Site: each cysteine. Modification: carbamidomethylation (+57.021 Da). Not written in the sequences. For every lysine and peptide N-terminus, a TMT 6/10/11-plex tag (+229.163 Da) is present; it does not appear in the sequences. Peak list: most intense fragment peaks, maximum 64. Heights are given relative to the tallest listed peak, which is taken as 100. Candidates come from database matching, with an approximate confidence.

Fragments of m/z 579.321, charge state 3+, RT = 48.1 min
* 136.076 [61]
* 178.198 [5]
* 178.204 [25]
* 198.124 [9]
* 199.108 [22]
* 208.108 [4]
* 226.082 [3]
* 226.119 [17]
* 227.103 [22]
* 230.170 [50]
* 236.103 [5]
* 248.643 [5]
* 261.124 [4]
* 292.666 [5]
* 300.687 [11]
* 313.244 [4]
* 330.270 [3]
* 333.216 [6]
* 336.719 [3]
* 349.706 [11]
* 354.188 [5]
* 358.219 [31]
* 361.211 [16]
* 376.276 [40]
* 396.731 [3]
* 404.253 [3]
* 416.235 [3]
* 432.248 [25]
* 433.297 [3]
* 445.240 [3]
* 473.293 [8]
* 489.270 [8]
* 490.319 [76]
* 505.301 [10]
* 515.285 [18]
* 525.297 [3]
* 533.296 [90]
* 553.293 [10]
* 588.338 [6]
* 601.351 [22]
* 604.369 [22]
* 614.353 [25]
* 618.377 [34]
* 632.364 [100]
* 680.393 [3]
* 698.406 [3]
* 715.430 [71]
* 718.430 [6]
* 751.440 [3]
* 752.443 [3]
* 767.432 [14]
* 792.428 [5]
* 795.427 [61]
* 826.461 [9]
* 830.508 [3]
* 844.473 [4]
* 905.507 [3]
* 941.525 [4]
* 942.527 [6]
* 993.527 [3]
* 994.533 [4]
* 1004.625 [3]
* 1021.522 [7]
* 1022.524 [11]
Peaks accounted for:
376.276,y_1
490.319,y_2
618.377,y_3
715.430,y_4
358.219,y_4^2
844.473,y_5
941.525,y_6
361.211,b_1
432.248,b_2
533.296,b_3
632.364,b_4
795.427,b_5
1021.522,b_7
473.293,y_2-NH3
601.351,y_3-NH3
698.406,y_4-NH3
349.706,y_4-NH3^2
826.461,y_5-H2O
515.285,b_3-H2O
614.353,b_4-H2O
333.216,a_1
404.253,a_2
505.301,a_3
604.369,a_4
767.432,a_5
993.527,a_7
198.124,internal-PQ-CO
199.108,internal-PE-CO
226.119,internal-PQ
227.103,internal-PE
261.124,internal-YP
136.076,imm. Y
230.170,intact tag
Assignment: MATVYPEPQNK (firm, 99%)
Modifications: only the fixed ones
Share of listed intensity explained: 85%
Bonds covered: 10 of 10
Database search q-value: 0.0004
From protein: NADP-dependent malic enzyme (Me1, P06801)
Position in protein: 526-536
Neutral mass: 1734.941 Da
Residues whose order the peaks leave open: none

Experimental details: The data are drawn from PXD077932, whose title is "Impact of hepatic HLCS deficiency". This one is from Mus musculus. Digestion: trypsin. MS instrument: Orbitrap Fusion Lumos | fragmentation: HCD.